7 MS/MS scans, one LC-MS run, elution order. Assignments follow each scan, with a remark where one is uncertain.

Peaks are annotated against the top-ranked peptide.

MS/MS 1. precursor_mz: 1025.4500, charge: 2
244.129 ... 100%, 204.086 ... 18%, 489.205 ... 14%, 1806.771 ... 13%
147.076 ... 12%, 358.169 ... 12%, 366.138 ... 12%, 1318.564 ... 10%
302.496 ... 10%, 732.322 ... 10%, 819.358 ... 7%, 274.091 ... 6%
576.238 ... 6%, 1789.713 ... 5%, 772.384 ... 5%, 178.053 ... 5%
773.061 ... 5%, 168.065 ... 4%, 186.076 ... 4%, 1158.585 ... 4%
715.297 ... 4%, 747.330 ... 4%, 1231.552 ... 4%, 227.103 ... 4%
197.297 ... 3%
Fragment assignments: 147.076 -> y1+ | 227.103 -> y2-NH3+ | 244.129 -> y2+ | 358.169 -> y3+ | 489.205 -> int. PNYN | 715.297 -> y6-NH3+ | 732.322 -> y6+ | 747.330 -> b6+ | 819.358 -> y7+ | 1231.552 -> b10+ | 1318.564 -> b11+ | 1789.713 -> b15-NH3+ | 1806.771 -> b15+
Putative IDs: {"FNKNNEGTYYSPNYNPQ": "90%"}
Mass error: -0.5 ppm; Protein: Ceruloplasmin (CP, P00450); Observed mass: 2048.885 Da; Cleavage: one end was not made by the enzyme; Order not fixed by the main ion series: F1-E6, G7-Y10, P12-Y14

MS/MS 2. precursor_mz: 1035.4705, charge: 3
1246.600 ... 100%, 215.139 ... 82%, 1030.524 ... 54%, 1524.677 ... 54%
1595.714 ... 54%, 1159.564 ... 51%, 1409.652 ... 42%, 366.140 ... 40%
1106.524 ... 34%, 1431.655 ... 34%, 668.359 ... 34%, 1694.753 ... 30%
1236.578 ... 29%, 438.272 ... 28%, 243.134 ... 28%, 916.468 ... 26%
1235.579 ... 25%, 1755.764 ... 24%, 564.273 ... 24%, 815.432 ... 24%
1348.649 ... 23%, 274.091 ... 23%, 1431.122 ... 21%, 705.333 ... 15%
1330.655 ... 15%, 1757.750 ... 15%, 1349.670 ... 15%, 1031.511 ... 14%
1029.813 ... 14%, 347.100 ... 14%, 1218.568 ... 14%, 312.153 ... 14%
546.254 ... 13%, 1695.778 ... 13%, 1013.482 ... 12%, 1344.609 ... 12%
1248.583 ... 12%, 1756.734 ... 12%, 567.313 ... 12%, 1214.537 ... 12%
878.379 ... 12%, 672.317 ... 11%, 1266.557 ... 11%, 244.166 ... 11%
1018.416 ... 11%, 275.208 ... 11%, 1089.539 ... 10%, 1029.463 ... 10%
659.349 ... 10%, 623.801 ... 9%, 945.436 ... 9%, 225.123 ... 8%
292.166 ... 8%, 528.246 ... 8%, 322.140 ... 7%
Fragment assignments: 215.139 -> a2+ | 225.123 -> b2-H2O+ | 243.134 -> b2+ | 275.208 -> y2+ | 292.166 -> int. YK | 312.153 -> b3-H2O+ | 322.140 -> int. SSF | 347.100 -> int. C(+57.02)AD | 438.272 -> y3+ | 546.254 -> b5-H2O+ | 564.273 -> b5+ | 567.313 -> y4+ | 623.801 -> y10++ | 659.349 -> b6-H2O+ | 668.359 -> y5+ | 705.333 -> y11++ | 815.432 -> y6+ | 878.379 -> y14++ | 916.468 -> y7+ | 1013.482 -> y8-NH3+ | 1029.463 -> precursor-NH3+++ | 1030.524 -> y8+ | 1106.524 -> b10+ | 1159.564 -> y9+ | 1218.568 -> b11-NH3+ | 1235.579 -> b11+ | 1236.578 -> b11+ isotope | 1246.600 -> y10+ | 1330.655 -> b12-H2O+ | 1348.649 -> b12+ | 1409.652 -> y11+ | 1431.122 -> y24++ | 1524.677 -> y12+ | 1595.714 -> y13+ | 1694.753 -> b15+ | 1755.764 -> y14+
Putative IDs: {"ELSSFIDKGQ(+0.98)ELC(+57.02)ADYSENTFTEYKK isolated at M+1": "90%"}
Protein: Vitamin D-binding protein (GC, P02774); Observed mass: 3103.390 Da (M+1 peak); Order not fixed by the main ion series: E1-L2, S3-F5, I6-Q10

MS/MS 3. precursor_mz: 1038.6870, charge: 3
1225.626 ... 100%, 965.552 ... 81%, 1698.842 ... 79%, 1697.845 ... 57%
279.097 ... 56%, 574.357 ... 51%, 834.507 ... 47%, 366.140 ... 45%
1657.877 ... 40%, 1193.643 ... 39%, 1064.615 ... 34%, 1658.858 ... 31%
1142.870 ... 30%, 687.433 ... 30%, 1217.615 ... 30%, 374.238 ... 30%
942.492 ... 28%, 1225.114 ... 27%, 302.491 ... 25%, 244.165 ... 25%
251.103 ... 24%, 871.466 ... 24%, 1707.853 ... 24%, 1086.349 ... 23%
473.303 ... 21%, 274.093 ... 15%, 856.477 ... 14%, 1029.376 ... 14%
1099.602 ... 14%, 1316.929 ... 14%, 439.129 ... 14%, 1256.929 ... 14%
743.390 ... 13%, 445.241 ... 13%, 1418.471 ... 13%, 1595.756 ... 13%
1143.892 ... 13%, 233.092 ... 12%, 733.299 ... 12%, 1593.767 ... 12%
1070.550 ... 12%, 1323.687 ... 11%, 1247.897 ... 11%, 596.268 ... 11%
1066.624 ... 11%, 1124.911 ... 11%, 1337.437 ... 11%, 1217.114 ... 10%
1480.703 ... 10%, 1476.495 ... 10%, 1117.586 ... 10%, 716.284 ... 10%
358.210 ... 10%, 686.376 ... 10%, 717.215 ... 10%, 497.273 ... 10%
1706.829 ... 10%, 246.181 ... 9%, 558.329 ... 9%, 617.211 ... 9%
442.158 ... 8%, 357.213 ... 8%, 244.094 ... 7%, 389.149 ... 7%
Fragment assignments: 251.103 -> a2+ | 279.097 -> b2+ | 442.158 -> b3+ | 596.268 -> y5+ | 717.215 -> b5+ | 1029.376 -> y9+ | 1086.349 -> y17++ | 1142.870 -> y18++ | 1256.929 -> y20++ | 1316.929 -> b20++ | 1418.471 -> y22++
Putative IDs: {"YDYC(+57.02)DILEC(+57.02)EEEC(+57.02)MHC(+57.02)SGENYDGK plus a calcium ion in place of two protons (+37.947 Da), site not determined": "40%", "something unlisted": "60%"}
Observed mass: 3113.039 Da

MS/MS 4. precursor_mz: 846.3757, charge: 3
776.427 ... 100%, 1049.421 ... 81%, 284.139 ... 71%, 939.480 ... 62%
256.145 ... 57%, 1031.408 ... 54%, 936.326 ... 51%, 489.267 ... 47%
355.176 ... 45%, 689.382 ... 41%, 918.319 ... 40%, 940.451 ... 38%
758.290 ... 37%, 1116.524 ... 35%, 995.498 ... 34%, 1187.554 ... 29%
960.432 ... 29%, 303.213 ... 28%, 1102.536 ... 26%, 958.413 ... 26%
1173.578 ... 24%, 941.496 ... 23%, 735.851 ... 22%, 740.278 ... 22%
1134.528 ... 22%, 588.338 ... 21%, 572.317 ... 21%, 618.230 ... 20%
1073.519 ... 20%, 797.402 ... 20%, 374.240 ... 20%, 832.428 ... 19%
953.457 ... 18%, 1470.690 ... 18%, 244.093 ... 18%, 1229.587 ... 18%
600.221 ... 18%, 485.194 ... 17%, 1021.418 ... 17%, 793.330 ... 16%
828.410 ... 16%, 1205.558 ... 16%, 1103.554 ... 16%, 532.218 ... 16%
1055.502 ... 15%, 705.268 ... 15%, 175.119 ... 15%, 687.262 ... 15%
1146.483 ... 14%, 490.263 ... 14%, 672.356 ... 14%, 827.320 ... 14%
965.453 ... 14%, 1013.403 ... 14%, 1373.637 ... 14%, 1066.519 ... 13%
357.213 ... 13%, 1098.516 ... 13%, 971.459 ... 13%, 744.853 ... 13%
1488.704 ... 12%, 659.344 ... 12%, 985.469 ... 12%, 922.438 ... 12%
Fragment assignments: 244.093 -> int. DQ | 357.213 -> y3-NH3+ | 374.240 -> y3+ | 485.194 -> b6-H2O+ | 489.267 -> y4+ | 588.338 -> y5+ | 600.221 -> b7-H2O+ | 618.230 -> b7+ | 672.356 -> y6-NH3+ | 687.262 -> b8-H2O+ | 689.382 -> y6+ | 705.268 -> b8+ | 735.851 -> y12-H2O++ | 744.853 -> y12++ | 758.290 -> b9-H2O+ | 776.427 -> y7+ | 918.319 -> b10-H2O+ | 922.438 -> y8-NH3+ | 936.326 -> b10+ | 939.480 -> y8+ | 960.432 -> y16++ | 1021.418 -> a11+ | 1031.408 -> b11-H2O+ | 1049.421 -> b11+ | 1102.536 -> y9+ | 1146.483 -> b12+ | 1173.578 -> y10+ | 1373.637 -> y11-H2O+ | 1470.690 -> y12-H2O+ | 1488.704 -> y12+
Putative IDs: {"SGAGTEDSAC(+57.02)IPW(+31.99)AYYSTVDQVK": "85%", "something unlisted": "15%"}
Mass error: -0.4 ppm; Protein: Ceruloplasmin (CP, P00450); Observed mass: 2536.105 Da; Order not fixed by the main ion series: S1-D7, A9-C10, Q21-K23

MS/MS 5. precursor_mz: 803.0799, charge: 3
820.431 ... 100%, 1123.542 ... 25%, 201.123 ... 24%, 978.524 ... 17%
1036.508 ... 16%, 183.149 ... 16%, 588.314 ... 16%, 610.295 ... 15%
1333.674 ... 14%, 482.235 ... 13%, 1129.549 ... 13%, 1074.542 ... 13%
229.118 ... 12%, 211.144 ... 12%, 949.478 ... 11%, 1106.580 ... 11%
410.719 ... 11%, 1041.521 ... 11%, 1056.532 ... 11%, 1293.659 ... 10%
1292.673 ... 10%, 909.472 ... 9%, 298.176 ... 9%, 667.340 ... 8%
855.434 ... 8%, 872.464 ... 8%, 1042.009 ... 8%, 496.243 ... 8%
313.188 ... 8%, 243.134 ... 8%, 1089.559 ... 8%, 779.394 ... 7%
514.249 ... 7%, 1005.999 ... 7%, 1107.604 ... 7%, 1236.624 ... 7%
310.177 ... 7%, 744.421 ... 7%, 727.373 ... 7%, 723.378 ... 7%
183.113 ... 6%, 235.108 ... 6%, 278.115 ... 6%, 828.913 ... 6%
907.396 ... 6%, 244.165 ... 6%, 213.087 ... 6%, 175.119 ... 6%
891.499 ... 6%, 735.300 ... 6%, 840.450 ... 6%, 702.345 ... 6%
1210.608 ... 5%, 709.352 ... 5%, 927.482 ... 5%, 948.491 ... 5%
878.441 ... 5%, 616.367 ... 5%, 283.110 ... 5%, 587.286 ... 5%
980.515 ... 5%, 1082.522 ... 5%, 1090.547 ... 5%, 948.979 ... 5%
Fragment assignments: 175.119 -> y1+ | 183.113 -> int. LS-H2O | 183.149 -> int. PL-CO | 201.123 -> int. LS | 211.144 -> int. PL | 229.118 -> int. IN(+0.98) | 235.108 -> int. SF | 243.134 -> b2+ | 298.176 -> int. PLS | 410.719 -> y7++ | 482.235 -> y4+ | 514.249 -> int. PLSSE | 610.295 -> y5+ | 667.340 -> y12++ | 709.352 -> b7-H2O+ | 723.378 -> y6+ | 820.431 -> y7+ | 840.450 -> b8+ | 909.472 -> b9-H2O+ | 927.482 -> b9+ | 949.478 -> y8+ | 1036.508 -> y9+ | 1056.532 -> b10-H2O+ | 1074.542 -> b10+ | 1123.542 -> y10+ | 1236.624 -> y11+ | 1333.674 -> y12+
Putative IDs: {"LEAGIN(+0.98)QLSFPLSSEPIQGSYR": "50%", "LEAGINQ(+0.98)LSFPLSSEPIQGSYR": "45%"}
Protein: Pregnancy zone protein (PZP, P20742); Observed mass: 2406.218 Da

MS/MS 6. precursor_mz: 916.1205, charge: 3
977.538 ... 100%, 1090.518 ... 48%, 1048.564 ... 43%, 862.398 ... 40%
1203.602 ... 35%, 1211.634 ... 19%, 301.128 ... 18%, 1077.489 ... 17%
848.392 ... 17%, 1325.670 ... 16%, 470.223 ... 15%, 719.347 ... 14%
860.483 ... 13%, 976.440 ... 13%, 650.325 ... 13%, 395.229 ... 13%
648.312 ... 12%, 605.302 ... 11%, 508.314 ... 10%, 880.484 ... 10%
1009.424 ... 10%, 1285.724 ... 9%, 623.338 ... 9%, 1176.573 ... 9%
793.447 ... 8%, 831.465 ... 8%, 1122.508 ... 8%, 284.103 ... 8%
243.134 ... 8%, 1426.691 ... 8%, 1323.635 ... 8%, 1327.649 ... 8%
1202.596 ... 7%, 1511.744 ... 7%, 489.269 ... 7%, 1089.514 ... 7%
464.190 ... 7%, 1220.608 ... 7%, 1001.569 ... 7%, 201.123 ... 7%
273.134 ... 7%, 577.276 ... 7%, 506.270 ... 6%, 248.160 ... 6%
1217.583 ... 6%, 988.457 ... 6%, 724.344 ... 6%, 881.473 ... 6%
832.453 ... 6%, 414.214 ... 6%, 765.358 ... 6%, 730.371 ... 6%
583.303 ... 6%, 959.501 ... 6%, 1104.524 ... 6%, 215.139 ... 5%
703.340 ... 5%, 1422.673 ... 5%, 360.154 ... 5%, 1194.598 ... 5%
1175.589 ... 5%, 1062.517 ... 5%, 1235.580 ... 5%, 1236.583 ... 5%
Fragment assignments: none
Putative IDs: none found
Observed mass: 2745.340 Da

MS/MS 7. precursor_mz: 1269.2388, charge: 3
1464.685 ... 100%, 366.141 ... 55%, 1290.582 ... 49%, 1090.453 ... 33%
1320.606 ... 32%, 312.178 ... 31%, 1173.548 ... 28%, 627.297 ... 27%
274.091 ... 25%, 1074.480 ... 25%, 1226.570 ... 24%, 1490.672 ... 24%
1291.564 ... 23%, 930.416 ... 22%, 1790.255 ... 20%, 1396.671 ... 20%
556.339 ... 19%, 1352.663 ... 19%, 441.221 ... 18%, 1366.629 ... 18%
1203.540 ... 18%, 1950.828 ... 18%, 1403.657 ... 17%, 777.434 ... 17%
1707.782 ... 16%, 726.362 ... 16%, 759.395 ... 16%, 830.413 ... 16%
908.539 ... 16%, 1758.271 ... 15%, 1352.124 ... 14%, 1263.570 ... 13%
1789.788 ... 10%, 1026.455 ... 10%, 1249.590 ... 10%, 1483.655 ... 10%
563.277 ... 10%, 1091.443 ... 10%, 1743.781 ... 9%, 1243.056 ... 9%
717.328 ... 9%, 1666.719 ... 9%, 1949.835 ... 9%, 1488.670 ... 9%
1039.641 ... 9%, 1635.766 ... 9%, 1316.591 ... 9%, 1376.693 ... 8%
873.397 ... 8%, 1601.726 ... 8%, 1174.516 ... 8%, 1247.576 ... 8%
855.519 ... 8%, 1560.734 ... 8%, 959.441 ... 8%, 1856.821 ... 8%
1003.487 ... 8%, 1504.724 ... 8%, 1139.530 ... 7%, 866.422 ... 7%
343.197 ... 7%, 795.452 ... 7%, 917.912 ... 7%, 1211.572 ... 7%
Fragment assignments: 312.178 -> y2+ | 343.197 -> b3+ | 441.221 -> y3+ | 627.297 -> y4+ | 717.328 -> b6+ | 726.362 -> y5+ | 830.413 -> b7+ | 866.422 -> y7-CH4SO+ | 873.397 -> y6+ | 917.912 -> y15++ | 930.416 -> y7+ | 959.441 -> b8+ | 1026.455 -> y8-CH4SO+ | 1074.480 -> b9+ | 1090.453 -> y8+ | 1173.548 -> b10+ | 1203.540 -> y9+ | 1226.570 -> y10-CH4SO+ | 1243.056 -> y20++ | 1247.576 -> precursor-CH4SO+++ | 1290.582 -> y10+ | 1316.591 -> y21++ | 1320.606 -> b11+ | 1403.657 -> y11+ | 1483.655 -> b12+ | 1490.672 -> y12+ | 1601.726 -> y26++ | 1949.835 -> y16+ | 1950.828 -> y16+ isotope
Putative IDs: {"VKDMENLEDVFYQMIDESQSLSLC(+57.02)GM(+15.99)VWEHR isolated at M+1": "90%"}
Protein: Complement factor B (CFB, P00751); Observed mass: 3804.695 Da (M+1 peak); Order not fixed by the main ion series: V1-D3, M4-E5, Q13-I15, E17-Q19, H30-R31

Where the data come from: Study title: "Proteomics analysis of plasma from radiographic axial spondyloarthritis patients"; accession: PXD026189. The sample was sourced from Homo sapiens. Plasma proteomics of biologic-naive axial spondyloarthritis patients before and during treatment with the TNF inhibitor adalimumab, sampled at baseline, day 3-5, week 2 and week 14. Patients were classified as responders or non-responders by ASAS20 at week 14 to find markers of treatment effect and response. Proteolytic enzyme: trypsin. The instrument in this experiment was Q Exactive HF.